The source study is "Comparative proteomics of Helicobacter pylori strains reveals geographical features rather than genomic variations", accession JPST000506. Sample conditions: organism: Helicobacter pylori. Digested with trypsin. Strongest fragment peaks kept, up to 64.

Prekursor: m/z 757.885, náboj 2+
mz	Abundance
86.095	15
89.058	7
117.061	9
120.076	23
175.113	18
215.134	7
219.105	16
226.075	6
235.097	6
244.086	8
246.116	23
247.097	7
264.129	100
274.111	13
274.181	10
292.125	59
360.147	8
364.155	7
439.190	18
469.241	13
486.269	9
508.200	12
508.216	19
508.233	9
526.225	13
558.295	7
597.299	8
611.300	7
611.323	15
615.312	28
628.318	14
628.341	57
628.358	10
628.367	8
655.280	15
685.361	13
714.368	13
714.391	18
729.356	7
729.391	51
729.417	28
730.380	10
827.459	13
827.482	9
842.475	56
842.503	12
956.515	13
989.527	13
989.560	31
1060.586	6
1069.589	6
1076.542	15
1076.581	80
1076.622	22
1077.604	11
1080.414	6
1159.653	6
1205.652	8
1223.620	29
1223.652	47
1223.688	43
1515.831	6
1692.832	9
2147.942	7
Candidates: {"[+57.0215]-SFFSFLTPLNER": "60%"}
Ions assigned: 628.341: y5 | 729.391: y6 | 842.475: y7 | 989.527: y8 | 1076.581: y9 | 1223.652: y10 | 292.125: b2 | 439.190: b3 | 526.225: b4 | 611.323: y5-NH3 | 486.269: y8-H2O++ | 1205.652: y10-H2O | 508.216: b4-H2O | 655.280: b5-H2O | 86.095: imm L/I